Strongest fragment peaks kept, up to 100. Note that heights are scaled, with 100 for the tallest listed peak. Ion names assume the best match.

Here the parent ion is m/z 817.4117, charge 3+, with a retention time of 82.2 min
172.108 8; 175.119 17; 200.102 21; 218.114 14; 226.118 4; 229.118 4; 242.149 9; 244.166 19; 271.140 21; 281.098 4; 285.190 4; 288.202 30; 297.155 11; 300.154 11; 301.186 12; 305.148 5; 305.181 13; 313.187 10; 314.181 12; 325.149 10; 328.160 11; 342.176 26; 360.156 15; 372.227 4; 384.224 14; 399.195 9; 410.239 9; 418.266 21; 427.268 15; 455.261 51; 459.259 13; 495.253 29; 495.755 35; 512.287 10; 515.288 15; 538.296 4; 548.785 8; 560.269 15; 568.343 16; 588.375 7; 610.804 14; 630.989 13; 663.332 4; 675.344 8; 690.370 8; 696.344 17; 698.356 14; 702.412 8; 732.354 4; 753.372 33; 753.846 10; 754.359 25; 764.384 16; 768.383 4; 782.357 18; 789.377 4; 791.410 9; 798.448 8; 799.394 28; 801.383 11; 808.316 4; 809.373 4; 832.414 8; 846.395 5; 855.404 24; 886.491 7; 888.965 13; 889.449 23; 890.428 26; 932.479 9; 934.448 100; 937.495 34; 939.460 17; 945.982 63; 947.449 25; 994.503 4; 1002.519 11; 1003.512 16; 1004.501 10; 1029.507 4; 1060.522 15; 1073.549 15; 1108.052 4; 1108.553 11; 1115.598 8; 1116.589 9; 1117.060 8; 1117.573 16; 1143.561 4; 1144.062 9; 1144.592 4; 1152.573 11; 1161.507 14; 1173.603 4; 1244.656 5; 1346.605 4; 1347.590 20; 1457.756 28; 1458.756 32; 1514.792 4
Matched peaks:
218.11	y2 +AQ
305.15	y3 +S
560.27	y6 +PSA
663.33	b12²⁺
768.38	b14²⁺ +PL
832.41	b15²⁺ +Q
888.97	b16²⁺ +L
945.98	b17²⁺ +N
994.50	b18²⁺ +P
1073.55	b20²⁺ +SA
1117.06	b21²⁺ +S
1152.57	b22²⁺ +A
200.10	y2-H2O
1108.55	y11-NH3
1144.59	y21-H2O²⁺
1029.51	b19-NH3²⁺
1108.05	b21-H2O²⁺
1143.56	b22-H2O²⁺
1144.06	b22-NH3²⁺
Best match: GSEHPH[+57.0215]AAQKPQPLQLNPSASAQ [0.15]; or GSEH[+57.0215]PHAAQKPQPLQLNPSASAQ [0.15]; or GSEHPHAAQK[+57.0215]PQPLQLNPSASAQ [0.05]
Precursor neutral mass: 2449.213 Da

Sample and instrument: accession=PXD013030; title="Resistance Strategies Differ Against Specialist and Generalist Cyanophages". Recorded for this sample: organism: Synechococcus; treatment: cyanophage infection. Digestion protease: trypsin. Fragmentation by HCD; spectra measured on Q Exactive.